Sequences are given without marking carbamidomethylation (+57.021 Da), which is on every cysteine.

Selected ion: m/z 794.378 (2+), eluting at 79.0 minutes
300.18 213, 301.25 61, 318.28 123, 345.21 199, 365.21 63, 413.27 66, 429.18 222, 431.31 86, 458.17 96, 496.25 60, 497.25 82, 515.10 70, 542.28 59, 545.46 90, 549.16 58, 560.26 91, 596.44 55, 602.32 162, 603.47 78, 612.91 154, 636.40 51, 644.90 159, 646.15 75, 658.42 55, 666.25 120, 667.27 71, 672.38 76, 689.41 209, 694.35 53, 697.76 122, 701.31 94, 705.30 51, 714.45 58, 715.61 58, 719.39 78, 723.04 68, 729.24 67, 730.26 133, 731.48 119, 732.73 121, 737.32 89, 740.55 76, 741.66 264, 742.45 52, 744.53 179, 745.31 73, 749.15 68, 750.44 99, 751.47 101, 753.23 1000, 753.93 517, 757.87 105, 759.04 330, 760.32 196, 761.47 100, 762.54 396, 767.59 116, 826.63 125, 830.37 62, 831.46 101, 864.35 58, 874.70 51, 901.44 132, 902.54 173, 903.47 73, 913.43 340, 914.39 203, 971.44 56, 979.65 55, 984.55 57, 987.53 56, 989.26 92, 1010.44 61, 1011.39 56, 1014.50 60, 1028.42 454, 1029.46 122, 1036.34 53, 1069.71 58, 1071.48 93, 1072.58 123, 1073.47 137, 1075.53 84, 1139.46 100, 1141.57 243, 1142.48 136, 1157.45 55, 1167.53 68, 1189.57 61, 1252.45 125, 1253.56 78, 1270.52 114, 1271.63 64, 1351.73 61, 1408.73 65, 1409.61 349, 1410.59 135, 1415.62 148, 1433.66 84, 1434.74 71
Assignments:
318.28  y2 +YK(+8.01)
431.31  y3 +L
689.41  y5 +EE
913.43  y7 +SH
1141.57  y9 +LD
644.90  y10(2+) +M(+15.99)
701.31  y11(2+) +L
300.18  b3 +EGL
1157.45  b10
1270.52  b11 +L
1433.66  b12 +Y
413.27  y3-H2O
672.38  y5-NH3
429.18  b4-H2O
1139.46  b10-H2O
1415.62  b12-H2O
560.26  b5 or y4
1028.42  y8 or b9
914.39  y7 M+1
1142.48  y9 M+1
1434.74  b12 M+1
Proposed sequence: EGLM(+15.99)LDSHEELYK(+8.01)
Conf.: 0.99
Chemical formula: C62[13C]6H106N14[15N]2O25S; Share of listed intensity explained: 26%; Backbone bonds with an ion: 8 of 12; Protein match: Cytoplasmic dynein 1 heavy chain 1 (DYNC1H1, Q14204); Position in protein: 3040-3052; Taxon: Homo sapiens; Order not shown by the fragments: E1-G2, L5-D6, S7-H8

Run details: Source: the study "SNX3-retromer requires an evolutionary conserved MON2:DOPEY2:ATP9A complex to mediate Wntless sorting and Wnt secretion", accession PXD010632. The sample originates from Homo sapiens. The study identifies interaction partners of the retromer-associated sorting nexin SNX3 in human cells to understand how SNX3-retromer sorts the Wnt chaperone Wntless. GFP, GFP-SNX3 and GFP-SNX12 expressing RPE-1 cells were SILAC-labelled, immunoisolated with GFP traps, pooled and analysed together in one multiplexed LC-MS/MS dataset. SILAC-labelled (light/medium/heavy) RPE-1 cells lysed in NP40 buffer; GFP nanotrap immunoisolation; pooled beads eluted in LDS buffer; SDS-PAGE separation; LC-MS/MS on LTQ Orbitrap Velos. Sample conditions: strain: RPE-1; material: cell lysate; extract: GFP nanotrap immunoprecipitation; silac channels: GFP (light), GFP-SNX3 (medium), GFP-SNX12 (heavy). The enzyme used for digestion was trypsin. These are CID spectra acquired on LTQ Orbitrap Velos. Expect fragment mass errors of up to 0.5 m/z.